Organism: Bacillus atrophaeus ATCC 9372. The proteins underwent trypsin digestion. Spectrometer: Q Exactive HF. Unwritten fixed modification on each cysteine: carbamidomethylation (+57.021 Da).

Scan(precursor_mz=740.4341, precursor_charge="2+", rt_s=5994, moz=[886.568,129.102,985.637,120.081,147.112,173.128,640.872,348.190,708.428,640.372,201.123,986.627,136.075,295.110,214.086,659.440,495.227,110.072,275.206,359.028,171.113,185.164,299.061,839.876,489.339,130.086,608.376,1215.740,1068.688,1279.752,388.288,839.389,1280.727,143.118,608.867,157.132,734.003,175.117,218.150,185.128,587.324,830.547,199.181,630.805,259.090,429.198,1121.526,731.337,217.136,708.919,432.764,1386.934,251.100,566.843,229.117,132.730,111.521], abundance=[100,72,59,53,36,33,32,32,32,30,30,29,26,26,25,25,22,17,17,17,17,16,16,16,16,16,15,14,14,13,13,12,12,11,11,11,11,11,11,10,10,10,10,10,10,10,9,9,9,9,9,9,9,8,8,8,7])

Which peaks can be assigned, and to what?
120.081 (immonium F) | 129.102 (y1-H2O) | 130.086 (y1-NH3) | 143.118 (internal GI-CO) | 147.112 (y1) | 171.113 (internal GI) | 173.128 (a2) | 201.123 (b2) | 275.206 (y2) | 295.110 (internal FM(ox)) | 348.190 (b3) | 388.288 (y3) | 489.339 (y4) | 495.227 (b4) | 566.843 (y11 2+) | 608.376 (y12-CH4SO 2+) | 640.372 (y12 2+) | 640.872 (y12 2+ iso1) | 659.440 (y6) | 708.428 (precursor-CH4SO 2+) | 886.568 (y9) | 985.637 (y10) | 1215.740 (y12-CH4SO) | 1279.752 (y12)

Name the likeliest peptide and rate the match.
SLFM(ox)VGGIGLTLKK (secure)

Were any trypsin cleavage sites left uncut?
No cut occurred after K13, so the count is 1.

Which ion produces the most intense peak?
The peak at m/z 886.568 belongs to y9, i.e. the last 9 residues (GGIGLTLKK), charge 1+.

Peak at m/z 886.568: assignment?
At m/z 886.568: y9, corresponding to the last 9 residues (GGIGLTLKK), charge 1+.

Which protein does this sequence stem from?
NAD-disulfide oxidoreductase (BATR1942_13880, A0ABM5M0M1), residues 388 to 401.